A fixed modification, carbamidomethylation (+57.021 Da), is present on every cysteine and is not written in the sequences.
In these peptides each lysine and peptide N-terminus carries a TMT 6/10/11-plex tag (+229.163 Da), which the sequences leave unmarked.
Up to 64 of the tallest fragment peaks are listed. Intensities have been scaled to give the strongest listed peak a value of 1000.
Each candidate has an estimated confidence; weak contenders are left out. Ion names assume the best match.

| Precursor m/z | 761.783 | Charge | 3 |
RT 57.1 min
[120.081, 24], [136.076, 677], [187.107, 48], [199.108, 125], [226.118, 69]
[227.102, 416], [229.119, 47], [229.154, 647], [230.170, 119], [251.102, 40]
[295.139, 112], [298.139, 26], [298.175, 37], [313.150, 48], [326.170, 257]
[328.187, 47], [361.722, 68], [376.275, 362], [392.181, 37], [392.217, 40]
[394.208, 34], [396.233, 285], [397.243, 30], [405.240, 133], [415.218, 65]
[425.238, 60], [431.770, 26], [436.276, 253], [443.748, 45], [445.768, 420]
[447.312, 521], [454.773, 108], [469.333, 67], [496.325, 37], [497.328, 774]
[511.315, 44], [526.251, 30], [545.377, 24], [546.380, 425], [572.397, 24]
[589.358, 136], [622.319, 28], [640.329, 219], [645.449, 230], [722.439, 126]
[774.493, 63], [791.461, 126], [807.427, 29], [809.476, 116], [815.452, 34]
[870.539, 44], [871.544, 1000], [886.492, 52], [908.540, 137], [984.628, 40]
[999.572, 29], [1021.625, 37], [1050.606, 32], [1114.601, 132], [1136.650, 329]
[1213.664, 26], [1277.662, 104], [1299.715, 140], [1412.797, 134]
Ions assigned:
* 871.544 = y6
* 497.328 = b3
* 136.076 = Y immonium
* 447.312 = y2
* 546.380 = y3
* 227.102 = int PE
* 376.275 = y1
* 1136.650 = b9
* 326.170 = int PEV
* 436.276 = y6^2+
* 645.449 = y4
* 640.329 = int PQSVLD
* 1299.715 = b10
* 908.540 = b7
* 1412.797 = b11
* 791.461 = b6-H2O
* 722.439 = b5
* 199.108 = int PE-CO
* 230.170 = whole tag
* 809.476 = b6
* 295.139 = int PQS-H2O
* 226.118 = int PQ
* 469.333 = a3
* 415.218 = int SVLD
* 774.493 = y5
* 425.238 = int PEVV
* 313.150 = int PQS
* 187.107 = int SV
* 328.187 = int VLD
* 229.119 = int LD
* 984.628 = y7
* 1021.625 = b8
* 392.181 = int LDY
Candidates, best first:
#1 GPIPQSVLDYLPEVVAK | near certain
Modified residues: only the fixed ones | Intensity explained: 72% | Bond coverage: 13 of 16 | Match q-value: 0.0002

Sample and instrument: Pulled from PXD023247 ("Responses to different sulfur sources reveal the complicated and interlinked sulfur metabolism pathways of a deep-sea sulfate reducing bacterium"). The sample under study is from Oceanidesulfovibrio marinus. Conditions of this sample: run type: fraction series; strain: CS1; material: cells. Enzyme: trypsin. Instrument and fragmentation method: Q Exactive Plus, HCD.